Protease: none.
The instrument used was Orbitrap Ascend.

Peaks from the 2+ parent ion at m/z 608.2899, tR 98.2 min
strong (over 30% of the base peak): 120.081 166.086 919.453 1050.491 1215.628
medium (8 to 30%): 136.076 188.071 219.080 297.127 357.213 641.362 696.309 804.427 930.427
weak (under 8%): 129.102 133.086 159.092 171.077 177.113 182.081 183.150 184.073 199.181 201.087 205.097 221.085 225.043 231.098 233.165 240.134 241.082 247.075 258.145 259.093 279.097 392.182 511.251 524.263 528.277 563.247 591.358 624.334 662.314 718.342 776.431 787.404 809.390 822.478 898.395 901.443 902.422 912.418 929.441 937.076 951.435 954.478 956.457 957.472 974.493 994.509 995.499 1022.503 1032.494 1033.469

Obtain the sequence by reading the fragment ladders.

The precursor at m/z 608.2899 with charge 2+ has a neutral mass of 1214.565 Da.

b-ion ladder, read starting at the N-terminus, from a single proton (1.007):
b2 258.145: +257.138 = a gap consistent with E + K, or R + T
b3 357.213: +99.068 = V
b5 528.277: +171.064 = a gap consistent with G + N
b6 641.362: +113.085 = L/I
b7 804.427: +163.065 = Y
b8 919.453: +115.026 = D
b9 1050.491: +131.038 = M
MH+ less water exceeds the last b ion by 147.07, corresponding to F

Result: <gap 257.138>V<gap 171.064>LYDMF, incomplete where a mass is shown. Each L may be isoleucine.

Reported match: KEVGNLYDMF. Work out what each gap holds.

Gap 257.138 -> KE (257.138)
Gap 171.064 -> GN (171.064)
Whole peptide: calculated 1214.564 Da, measured 1214.565.

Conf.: 99%
Fragment ions:
- b8, 919.453
- immonium F, 120.081
- b9, 1050.491
- y1, 166.086
- b6, 641.362
- immonium Y, 136.076
- b7, 804.427
- y2, 297.127
- int(DM-CO), 219.080
- b3, 357.213
- b5-NH3, 511.251
- int(YD), 279.097
- b9-NH3, 1033.469
- int(LYD), 392.182
- b6-NH3, 624.334
- b2-H2O, 240.134
- b7-NH3, 787.404
- b5, 528.277
- b8-NH3, 902.422
- a9, 1022.503
- int(DM), 247.075
- b8-H2O, 901.443
- a7, 776.431
- b2, 258.145